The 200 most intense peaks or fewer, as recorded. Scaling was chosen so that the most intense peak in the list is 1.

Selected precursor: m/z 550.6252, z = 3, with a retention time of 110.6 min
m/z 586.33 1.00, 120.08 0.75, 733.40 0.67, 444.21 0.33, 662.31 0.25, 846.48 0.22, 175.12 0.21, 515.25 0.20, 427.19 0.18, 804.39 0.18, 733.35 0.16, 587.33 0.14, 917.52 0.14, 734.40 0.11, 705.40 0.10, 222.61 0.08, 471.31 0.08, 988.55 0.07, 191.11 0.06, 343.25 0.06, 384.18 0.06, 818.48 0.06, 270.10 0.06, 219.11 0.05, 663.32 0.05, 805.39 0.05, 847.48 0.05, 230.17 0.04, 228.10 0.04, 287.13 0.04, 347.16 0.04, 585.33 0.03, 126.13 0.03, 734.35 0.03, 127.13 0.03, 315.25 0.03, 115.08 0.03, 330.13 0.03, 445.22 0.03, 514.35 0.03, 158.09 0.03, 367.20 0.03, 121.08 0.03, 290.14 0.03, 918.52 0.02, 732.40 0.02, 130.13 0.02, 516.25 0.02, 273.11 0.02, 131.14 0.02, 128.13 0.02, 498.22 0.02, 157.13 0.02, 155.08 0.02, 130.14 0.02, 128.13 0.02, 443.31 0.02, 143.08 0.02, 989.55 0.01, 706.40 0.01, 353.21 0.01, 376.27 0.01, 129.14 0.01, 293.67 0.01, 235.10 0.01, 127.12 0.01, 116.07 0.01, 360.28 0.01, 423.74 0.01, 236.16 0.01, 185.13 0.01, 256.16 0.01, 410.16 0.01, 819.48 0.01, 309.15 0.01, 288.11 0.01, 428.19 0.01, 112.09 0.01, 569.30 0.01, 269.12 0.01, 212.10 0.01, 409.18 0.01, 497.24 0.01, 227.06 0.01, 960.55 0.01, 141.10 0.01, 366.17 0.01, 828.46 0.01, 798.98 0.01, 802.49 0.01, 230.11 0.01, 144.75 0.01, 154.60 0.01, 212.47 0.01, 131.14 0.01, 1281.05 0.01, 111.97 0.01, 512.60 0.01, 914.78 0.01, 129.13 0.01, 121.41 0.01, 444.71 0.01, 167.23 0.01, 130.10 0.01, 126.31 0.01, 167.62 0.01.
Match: [TMT6plex]-LQDFLAAFAPGDR
Est. probability: 99%
Mods: a TMT 6/10/11-plex tag on the N-terminus | Molecular formula: C73[13C]4H117N18[15N]O21 | Theoretical neutral mass: 1648.8776 Da | Explained intensity: 92% | Cleavages seen: 12 of 12 | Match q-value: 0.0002 | From protein: Microtubule-associated serine/threonine-protein kinase 3 (Mast3, Q3U214) | Location: 213-225 | Organism: Mus musculus | Observed mass: 1648.854 Da | Order not shown by the fragments: none
Annotated peaks:
112.09 → Imm-R-NH3
115.08 → internal AA-CO
120.08 → Imm-F
121.08 → Imm-F isotope
126.13 → reporter
127.12 → reporter
127.13 → reporter
128.13 → reporter
128.13 → reporter
129.13 → reporter
129.14 → reporter
130.13 → reporter
130.14 → reporter
131.14 → reporter
131.14 → reporter
143.08 → internal AA
155.08 → internal PG
157.13 → internal LA-CO
158.09 → y1-NH3
175.12 → y1
185.13 → internal LA
191.11 → internal AF-CO
219.11 → internal AF
222.61 → y4^2+
230.17 → cleaved tag
256.16 → internal LAA
270.10 → internal PGD
273.11 → y2-NH3
290.14 → y2
315.25 → a1
330.13 → y3-NH3
343.25 → b1
347.16 → y3
427.19 → y4-NH3
428.19 → y4-NH3 isotope
443.31 → a2
444.21 → y4
445.22 → y4 isotope
471.31 → b2
497.24 → y5-H2O
498.22 → y5-NH3
515.25 → y5
516.25 → y5 isotope
569.30 → b3-NH3
586.33 → b3
587.33 → b3 isotope
662.31 → y6
663.32 → y6 isotope
705.40 → a4
706.40 → a4 isotope
733.35 → y7
733.40 → b4
734.35 → y7 isotope
734.40 → b4 isotope
804.39 → y8
805.39 → y8 isotope
818.48 → a5
819.48 → a5 isotope
846.48 → b5
847.48 → b5 isotope
917.52 → b6
918.52 → b6 isotope
960.55 → a7
988.55 → b7
989.55 → b7 isotope

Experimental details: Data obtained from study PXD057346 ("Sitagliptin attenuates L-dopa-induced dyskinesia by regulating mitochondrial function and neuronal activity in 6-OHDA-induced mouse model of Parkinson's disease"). Material from Mus musculus was analysed. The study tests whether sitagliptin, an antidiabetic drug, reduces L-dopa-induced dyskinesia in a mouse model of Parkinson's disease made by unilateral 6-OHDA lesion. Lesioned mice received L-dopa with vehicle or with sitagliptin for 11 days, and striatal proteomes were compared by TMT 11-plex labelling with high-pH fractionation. Experimental condition: run type: fraction series; material: striatum; mixed conditions: vehicle + L-dopa and sitagliptin + L-dopa; fraction: fraction 03. The protein sample was treated with trypsin for digestion. Instrument = Orbitrap Exploris 240; fragmentation = HCD.